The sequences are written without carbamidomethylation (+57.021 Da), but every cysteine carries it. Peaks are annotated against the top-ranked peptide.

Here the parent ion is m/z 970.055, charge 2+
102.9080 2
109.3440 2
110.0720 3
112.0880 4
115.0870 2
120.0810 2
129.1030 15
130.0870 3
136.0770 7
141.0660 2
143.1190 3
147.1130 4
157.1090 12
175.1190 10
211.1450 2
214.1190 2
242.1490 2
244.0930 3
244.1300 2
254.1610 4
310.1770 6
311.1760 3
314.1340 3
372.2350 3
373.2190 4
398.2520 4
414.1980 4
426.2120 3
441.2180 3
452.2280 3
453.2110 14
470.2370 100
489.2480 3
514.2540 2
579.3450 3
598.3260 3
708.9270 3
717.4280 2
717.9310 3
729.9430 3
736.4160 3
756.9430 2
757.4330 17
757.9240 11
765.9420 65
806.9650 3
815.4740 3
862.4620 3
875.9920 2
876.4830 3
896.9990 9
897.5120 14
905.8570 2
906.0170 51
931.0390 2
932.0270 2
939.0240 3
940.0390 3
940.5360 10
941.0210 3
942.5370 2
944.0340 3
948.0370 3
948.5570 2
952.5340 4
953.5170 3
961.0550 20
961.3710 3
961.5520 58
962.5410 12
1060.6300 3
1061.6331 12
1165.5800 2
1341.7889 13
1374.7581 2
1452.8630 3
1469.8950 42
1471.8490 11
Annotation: 147.1130 is y1 | 310.1770 is y2 | 862.4620 is y7 | 1341.7889 is y11 | 1469.8950 is y12 | 254.1610 is b2 | 470.2370 is b4 | 598.3260 is b5 | 765.9420 is b13^2 | 815.4740 is b14^2 | 896.9990 is b15^2 | 129.1030 is y1-H2O | 130.0870 is y1-NH3 | 1452.8630 is y12-NH3 | 452.2280 is b4-H2O | 453.2110 is b4-NH3 | 1060.6300 is b9-NH3 | 579.3450 is b10-NH3^2 | 756.9430 is b13-H2O^2 | 757.4330 is b13-NH3^2 | 806.9650 is b14-NH3^2 | 961.0550 is prec-H2O^2 | 961.5520 is prec-NH3^2 | 211.1450 is int(PL) | 242.1490 is int(LQ) | 244.0930 is int(QD) | 244.1300 is int(DK) | 314.1340 is int(PTD) | 112.0880 is R-NH3 immonium | 136.0770 is Y immonium
Candidates:
  RPTDKPLRLPLQDVYK | 90%
Modifications: none; Molecular formula: C88H147N25O24; Bond coverage: 7 of 15; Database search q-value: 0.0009; Source protein: Elongation factor 1-alpha (tef-1, Q01372); Position in protein: 239-254; Organism: Neurospora crassa

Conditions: Sampled organism(s): Neurospora crassa. Conditions of this sample: strain: FGSC 2489; genotype: wild type; medium: Vogel's salts, pre-grown on 2% sucrose; treatment: D-xylose; dose: 2 mM; time: 2 minute. Enzyme used for proteolysis: trypsin. Source instrument: Q Exactive.